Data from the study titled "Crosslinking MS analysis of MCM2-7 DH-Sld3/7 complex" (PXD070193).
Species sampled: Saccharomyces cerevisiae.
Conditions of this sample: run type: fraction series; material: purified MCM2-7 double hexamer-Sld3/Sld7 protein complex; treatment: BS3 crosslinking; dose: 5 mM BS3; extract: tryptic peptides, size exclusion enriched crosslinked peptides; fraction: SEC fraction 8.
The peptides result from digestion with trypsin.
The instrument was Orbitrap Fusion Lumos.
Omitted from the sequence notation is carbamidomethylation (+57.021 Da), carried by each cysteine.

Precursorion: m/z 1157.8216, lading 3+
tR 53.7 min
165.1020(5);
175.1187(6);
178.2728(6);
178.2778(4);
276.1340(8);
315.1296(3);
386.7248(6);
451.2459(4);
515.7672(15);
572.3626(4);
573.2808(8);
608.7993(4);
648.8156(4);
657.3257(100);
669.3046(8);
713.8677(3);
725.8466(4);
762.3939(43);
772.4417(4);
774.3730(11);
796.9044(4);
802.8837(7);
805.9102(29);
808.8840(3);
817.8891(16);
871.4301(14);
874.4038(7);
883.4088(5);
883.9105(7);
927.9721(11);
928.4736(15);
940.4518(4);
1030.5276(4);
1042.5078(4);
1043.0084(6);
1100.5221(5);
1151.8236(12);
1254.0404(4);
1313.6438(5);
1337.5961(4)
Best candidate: FQDDEQNAGEDDNDIMSPLPADEEAELQRR with an aluminium ion in place of three protons (+23.958 Da) (unlocalised)
How sure: fairly confident, 90%
Could also be: none
Precursor neutral mass: 3470.443 Da
Explained peaks:
m/z 175.1187: y1
m/z 276.1340: b2
m/z 386.7248: y6 2+
m/z 451.2459: y7 2+
m/z 515.7672: y8 2+
m/z 572.3626: y4
m/z 573.2808: y9 2+
m/z 608.7993: y10 2+
m/z 648.8156: y11-NH3 2+
m/z 657.3257: y11 2+
m/z 713.8677: y12 2+
m/z 762.3939: y13 2+
m/z 772.4417: y6
m/z 796.9044: y14-H2O 2+
m/z 805.9102: y14 2+
m/z 871.4301: y15 2+
m/z 927.9721: y16 2+
m/z 928.4736: y16 2+ isotope
m/z 1030.5276: y8
m/z 1042.5078: y18 2+
m/z 1043.0084: y18 2+ isotope
m/z 1151.8236: p-H2O 3+
m/z 1254.0404: y22-NH3 2+
m/z 1313.6438: y11